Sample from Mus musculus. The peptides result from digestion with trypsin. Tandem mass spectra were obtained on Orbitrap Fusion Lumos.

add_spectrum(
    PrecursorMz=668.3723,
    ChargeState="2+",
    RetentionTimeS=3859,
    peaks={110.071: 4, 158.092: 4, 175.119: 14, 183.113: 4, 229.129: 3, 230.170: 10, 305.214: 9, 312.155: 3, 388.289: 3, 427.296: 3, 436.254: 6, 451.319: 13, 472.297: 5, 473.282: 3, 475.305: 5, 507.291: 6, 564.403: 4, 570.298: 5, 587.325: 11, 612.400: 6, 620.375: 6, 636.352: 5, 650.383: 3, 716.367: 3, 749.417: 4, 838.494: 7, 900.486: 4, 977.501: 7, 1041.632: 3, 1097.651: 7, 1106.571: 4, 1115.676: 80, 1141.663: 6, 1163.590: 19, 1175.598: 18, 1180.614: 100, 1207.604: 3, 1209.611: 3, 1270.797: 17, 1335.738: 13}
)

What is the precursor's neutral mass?
1334.730 Da, the result of (m/z minus 1.00728) times 2.

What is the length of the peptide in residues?
Residues: 10.

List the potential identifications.
[TMTpro]-MALENGGLAR [0.99]

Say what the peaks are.
175.12 is y1, 1335.74 is p, 587.33 is y6, 305.21 is whole tag, 977.50 is b7, 620.38 is b3, 436.25 is b1, 507.29 is b2, 570.30 is y6-17, 900.49 is y9, 749.42 is b4, 158.09 is y1-17, 229.13 is y2-17, 473.28 is y5, 716.37 is y7

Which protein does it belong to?
Inter-alpha-trypsin inhibitor heavy chain H4 (ITIH4, Q3T052, Bos taurus), residues 430 to 439.

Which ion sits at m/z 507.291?
The annotation at m/z 507.291 is b2, which stands for the first 2 residues (MA), charge 1+.

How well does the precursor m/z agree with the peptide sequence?
The error is 0.0 ppm relative to the theoretical m/z of 668.3723.

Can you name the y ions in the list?
y1, y5, y6, y7 and y9.